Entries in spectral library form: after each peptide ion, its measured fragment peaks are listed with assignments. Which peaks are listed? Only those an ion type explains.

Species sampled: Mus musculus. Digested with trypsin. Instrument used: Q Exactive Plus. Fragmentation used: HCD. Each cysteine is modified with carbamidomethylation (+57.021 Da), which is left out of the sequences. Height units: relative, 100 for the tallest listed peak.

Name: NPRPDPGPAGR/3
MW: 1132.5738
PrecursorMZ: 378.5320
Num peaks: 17
87.0557 41 a1
88.0397 16 Imm-D
112.0871 21 Imm-R-NH3
158.0921 11 y1-NH3
175.1189 80 y1
200.6185 54 y4++
232.1399 15 y2
277.6557 14 y6++
303.1777 42 y3
400.2298 100 y4
457.2513 38 y5
466.2405 23 internal-PRPD
510.2729 18 y10++
554.3043 39 y6
563.2554 39 b5-NH3
580.2826 70 b5
734.3562 13 b7
P(correct): 0.99

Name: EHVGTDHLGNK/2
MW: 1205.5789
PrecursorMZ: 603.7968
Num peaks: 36
84.0812 12 Imm-K-NH3
86.0969 6 Imm-L/I
87.0555 8 Imm-N
88.0395 6 Imm-D
102.0552 6 a1
110.0714 23 Imm-H
129.1020 23 y1-H2O
130.0862 8 y1-NH3
147.1126 16 y1
209.1390 6 internal-HV-CO
237.1344 7 internal-HV
239.1131 9 a2
249.0977 92 b2-H2O
261.1557 7 y2
267.1083 100 b2
318.1764 15 y3
348.1654 13 b3-H2O
366.1765 30 b3
411.1609 9 internal-GTDH
431.2627 11 y4
496.2497 6 a5
524.2450 14 b5
539.2748 11 y10++
568.3200 18 y5
594.7911 15 parent-H2O++
621.2596 5 b6-H2O
683.3397 5 y6
758.3209 6 b7-H2O
776.3301 6 b7
784.3896 6 y7
823.4068 10 y8-H2O
824.3900 8 y8-NH3
841.4148 52 y8
922.4664 7 y9-H2O
923.4642 7 y9-NH3
940.4820 39 y9
P(correct): 0.99

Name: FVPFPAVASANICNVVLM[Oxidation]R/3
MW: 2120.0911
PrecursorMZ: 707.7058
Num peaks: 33
175.1184 35 y1
219.1486 100 a2
247.1437 30 b2
268.1649 54 internal-PAV
273.1183 12 internal-SAN
322.1533 15 y2
339.2017 29 internal-PAVA
371.2394 33 y3-CH4SO
374.1479 10 internal-CNV
413.2178 34 internal-PFPA
426.2344 10 internal-PAVAS
435.2372 46 y3
470.3077 56 y4-CH4SO
512.2867 29 internal-PFPAV
534.3055 76 y4
569.3772 18 y5-CH4SO
583.3233 38 internal-PFPAVA
633.3786 22 y5
683.4189 55 y6-CH4SO
747.4167 47 y6
843.4498 88 y7-CH4SO
890.4210 10 y7-NH3
907.4464 77 y7
956.5329 21 y8-CH4SO
1020.5334 16 y8
1070.5764 17 y9-CH4SO
1101.5758 9 b11
1134.5725 17 y9
1141.6167 10 y10-CH4SO
1228.6427 18 y11-CH4SO
1292.6484 14 y11
1299.6820 20 y12-CH4SO
1363.6902 14 y12
P(correct): 0.99

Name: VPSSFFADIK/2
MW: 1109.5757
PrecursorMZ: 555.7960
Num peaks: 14
84.0812 11 Imm-K-NH3
86.0969 100 Imm-L/I
88.0399 3 Imm-D
120.0809 39 Imm-F
129.1023 19 y1-H2O
130.0864 8 y1-NH3
147.1127 14 y1
169.1335 7 a2
197.1283 8 b2
260.1966 13 y2
506.2613 7 y9++
593.3263 3 y5
827.4273 5 y7
914.4589 11 y8
P(correct): 0.99